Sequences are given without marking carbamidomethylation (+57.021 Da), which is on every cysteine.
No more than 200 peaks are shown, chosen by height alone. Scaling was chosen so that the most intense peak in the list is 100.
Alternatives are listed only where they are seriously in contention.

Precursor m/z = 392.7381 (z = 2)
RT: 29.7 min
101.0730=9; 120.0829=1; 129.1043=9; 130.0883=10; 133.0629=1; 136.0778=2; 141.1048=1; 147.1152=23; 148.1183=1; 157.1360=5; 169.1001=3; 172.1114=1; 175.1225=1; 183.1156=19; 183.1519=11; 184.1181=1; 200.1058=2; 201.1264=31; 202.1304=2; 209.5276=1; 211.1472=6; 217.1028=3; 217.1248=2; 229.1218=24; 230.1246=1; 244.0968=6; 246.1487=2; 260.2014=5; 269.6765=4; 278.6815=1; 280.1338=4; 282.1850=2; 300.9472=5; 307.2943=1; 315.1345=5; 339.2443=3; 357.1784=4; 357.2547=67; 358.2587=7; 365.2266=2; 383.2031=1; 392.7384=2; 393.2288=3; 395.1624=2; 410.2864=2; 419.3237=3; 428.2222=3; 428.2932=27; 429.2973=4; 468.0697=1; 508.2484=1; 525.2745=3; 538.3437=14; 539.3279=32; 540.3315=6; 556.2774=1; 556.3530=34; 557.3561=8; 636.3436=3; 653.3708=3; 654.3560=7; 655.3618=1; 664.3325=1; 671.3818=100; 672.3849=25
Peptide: LDQAPIK (prob. 0.99)
Mods: none; Chemical formula: C35H61N9O11; Calculated monoisotopic mass: 783.4491 Da; Mass error: +16.0 ppm; Matched intensity: 85%; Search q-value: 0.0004; Protein's organism: Brochothrix thermosphacta; Order not shown by the fragments: none
Peaks accounted for: 147.1152 y1, 260.2014 y2, 357.2547 y3, 428.2932 y4, 556.3530 y5, 278.6815 y5^2, 671.3818 y6, 229.1218 b2, 357.1784 b3, 428.2222 b4, 525.2745 b5, 129.1043 y1-18, 130.0883 y1-17, 339.2443 y3-18, 539.3279 y5-17, 653.3708 y6-18, 654.3560 y6-17, 508.2484 b5-17, 201.1264 a2, 392.7384 prec^2, 141.1048 int(AP-28), 169.1001 int(AP), 172.1114 int(QA-28), 183.1519 int(PI-28), 200.1058 int(QA), 211.1472 int(PI), 244.0968 int(DQ), 282.1850 int(API), 315.1345 int(DQA), 101.0730 Q immonium, 148.1183 y1 M+1, 202.1304 a2 M+1, 230.1246 b2 M+1, 358.2587 y3 M+1, 429.2973 y4 M+1, 540.3315 y5-17 M+1, 557.3561 y5 M+1, 655.3618 y6-17 M+1, 672.3849 y6 M+1

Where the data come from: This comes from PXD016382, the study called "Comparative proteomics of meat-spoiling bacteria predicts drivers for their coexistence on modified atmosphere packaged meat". Recorded for this sample: material: bacterial cells; medium: meat simulation medium; time: exponential growth phase. The digestion used trypsin. Spectra were acquired by HCD fragmentation; the instrument was Q Exactive HF-X.